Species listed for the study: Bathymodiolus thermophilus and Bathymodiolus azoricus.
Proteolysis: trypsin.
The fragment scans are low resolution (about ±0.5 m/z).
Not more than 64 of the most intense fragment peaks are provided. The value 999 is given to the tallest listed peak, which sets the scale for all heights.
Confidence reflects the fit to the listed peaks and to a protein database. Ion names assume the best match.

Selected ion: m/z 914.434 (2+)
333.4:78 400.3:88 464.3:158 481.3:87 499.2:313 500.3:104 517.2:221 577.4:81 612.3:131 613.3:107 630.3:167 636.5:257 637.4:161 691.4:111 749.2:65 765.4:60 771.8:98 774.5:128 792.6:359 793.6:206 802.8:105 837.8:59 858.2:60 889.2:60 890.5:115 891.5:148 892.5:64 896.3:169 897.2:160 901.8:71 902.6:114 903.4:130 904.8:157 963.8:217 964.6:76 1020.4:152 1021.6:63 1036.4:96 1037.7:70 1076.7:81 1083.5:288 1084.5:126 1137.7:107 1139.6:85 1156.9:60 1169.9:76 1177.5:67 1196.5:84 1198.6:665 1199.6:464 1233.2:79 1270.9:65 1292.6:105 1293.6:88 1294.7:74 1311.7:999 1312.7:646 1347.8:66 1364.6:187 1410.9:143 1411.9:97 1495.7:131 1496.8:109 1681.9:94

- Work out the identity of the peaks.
  333.4 y_2 | 464.3 y_3 | 577.4 y_4 | 691.4 y_5 | 792.6 y_6 | 1083.5 y_8 | 1198.6 y_9 | 1311.7 y_10 | 1410.9 y_11 | 517.2 b_5 | 630.3 b_6 | 1036.4 b_9 | 1364.6 b_12 | 1495.7 b_13 | 1681.9 b_14 | 774.5 y_6-H2O | 903.4 y_7-NH3 | 400.3 b_4-H2O | 499.2 b_5-H2O | 612.3 b_6-H2O | 890.5 b_8-H2O | 891.5 b_8-NH3 | 793.6 y_6 13C | 892.5 b_8-NH3 13C | 1084.5 y_8 13C | 1199.6 y_9 13C | 1312.7 y_10 13C | 1411.9 y_11 13C | 1496.8 b_13 13C

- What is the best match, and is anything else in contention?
  SDNTVIDYQTNLMWK - secure, 99%